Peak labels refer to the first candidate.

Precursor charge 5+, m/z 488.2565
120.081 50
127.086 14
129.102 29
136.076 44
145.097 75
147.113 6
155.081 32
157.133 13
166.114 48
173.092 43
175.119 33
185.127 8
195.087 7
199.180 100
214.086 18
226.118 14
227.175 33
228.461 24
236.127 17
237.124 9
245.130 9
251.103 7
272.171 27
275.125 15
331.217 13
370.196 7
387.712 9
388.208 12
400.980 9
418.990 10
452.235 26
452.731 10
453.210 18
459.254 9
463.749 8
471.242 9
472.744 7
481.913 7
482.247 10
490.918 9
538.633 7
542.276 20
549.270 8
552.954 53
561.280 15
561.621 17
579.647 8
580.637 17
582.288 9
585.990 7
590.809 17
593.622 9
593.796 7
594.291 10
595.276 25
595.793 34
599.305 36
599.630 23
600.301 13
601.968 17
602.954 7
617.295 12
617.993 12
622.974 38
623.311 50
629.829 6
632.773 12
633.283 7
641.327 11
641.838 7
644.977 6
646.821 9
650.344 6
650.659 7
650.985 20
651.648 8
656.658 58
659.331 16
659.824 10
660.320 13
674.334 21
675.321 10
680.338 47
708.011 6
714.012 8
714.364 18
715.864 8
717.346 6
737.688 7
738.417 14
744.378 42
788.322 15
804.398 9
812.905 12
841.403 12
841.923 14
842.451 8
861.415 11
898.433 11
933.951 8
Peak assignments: 175.119 -> y1 +R, 331.217 -> y2 +R, 166.114 -> y2++, 387.712 -> y7++, 452.235 -> y8++ +E, 595.276 -> y11++ +GND, 659.331 -> y12++ +K, 715.864 -> y13++ +L, 744.378 -> y14++ +G, 812.905 -> y15++ +H, 542.276 -> y15+++, 841.403 -> y16++ +G, 561.280 -> y16+++, 898.433 -> y17++ +N, 599.305 -> y17+++, 933.951 -> y18++ +A, 622.974 -> y18+++, 656.658 -> y19+++ +T, 680.338 -> y20+++ +A, 714.012 -> y21+++ +T, 737.688 -> y22+++ +A, 227.175 -> b2 +LL, 804.398 -> y15-NH3++, 738.417 -> b8-H2O, 199.180 -> a2, 623.311 -> y18+++ M+1
Potential peptides:
1. LLATATANGHGLKGNDESAGLDRR - 0.99
Mods: none
Formula: C100H169N35O36
Calculated mass: 2436.2469 Da
Matched intensity: 39%
Cleavages seen: 16 of 23
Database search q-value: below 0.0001
Neutral mass: 2436.246 Da

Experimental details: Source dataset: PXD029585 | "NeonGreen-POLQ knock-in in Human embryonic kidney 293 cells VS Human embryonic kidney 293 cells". Species of origin: Homo sapiens. The peptides result from digestion with trypsin. Spectra were acquired by HCD fragmentation; the instrument was Orbitrap Exploris 480.